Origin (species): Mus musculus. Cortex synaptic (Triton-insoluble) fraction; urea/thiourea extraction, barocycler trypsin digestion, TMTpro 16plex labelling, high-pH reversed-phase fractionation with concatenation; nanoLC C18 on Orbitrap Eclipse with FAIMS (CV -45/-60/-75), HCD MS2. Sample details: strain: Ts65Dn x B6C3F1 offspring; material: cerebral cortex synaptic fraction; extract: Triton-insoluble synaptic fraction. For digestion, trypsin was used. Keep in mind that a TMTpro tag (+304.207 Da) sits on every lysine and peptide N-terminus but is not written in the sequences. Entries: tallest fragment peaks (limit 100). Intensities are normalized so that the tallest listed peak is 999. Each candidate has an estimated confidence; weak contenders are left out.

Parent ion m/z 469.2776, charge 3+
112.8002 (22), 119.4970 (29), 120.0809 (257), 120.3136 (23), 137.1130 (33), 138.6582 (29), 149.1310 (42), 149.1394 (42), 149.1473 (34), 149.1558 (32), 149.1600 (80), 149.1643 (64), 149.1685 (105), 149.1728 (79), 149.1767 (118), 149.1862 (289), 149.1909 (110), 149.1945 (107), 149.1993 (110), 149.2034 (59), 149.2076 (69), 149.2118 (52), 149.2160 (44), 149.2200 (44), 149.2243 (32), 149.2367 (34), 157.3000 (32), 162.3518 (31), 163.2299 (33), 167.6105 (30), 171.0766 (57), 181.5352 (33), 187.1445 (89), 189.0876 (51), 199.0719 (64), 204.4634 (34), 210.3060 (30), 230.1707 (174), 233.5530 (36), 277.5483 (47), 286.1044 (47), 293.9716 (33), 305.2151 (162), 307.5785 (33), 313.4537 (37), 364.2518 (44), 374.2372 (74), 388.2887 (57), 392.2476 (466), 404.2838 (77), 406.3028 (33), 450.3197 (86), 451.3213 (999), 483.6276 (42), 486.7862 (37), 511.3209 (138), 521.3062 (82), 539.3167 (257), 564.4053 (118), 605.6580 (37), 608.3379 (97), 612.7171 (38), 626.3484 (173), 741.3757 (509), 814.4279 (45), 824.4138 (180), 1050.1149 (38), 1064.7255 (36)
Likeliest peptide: SFSDTLK
Reliability: near certain
Competing matches: -
Calculated mass: 1404.8110 Da
Cleavages seen: 6 of 6
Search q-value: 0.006
Taxon: Mus musculus
Measured neutral mass: 1404.811 Da
Stretches of unproven order: none
Fragment assignments:
| m/z | ion |
|---|---|
| 120.0809 | Imm-F |
| 305.2151 | whole tag |
| 364.2518 | a1 |
| 392.2476 | b1 |
| 451.3213 | y1 |
| 511.3209 | a2 |
| 521.3062 | b2-H2O |
| 539.3167 | b2 |
| 564.4053 | y2 |
| 608.3379 | b3-H2O |
| 626.3484 | b3 |
| 741.3757 | b4 |
| 824.4138 | b5-H2O |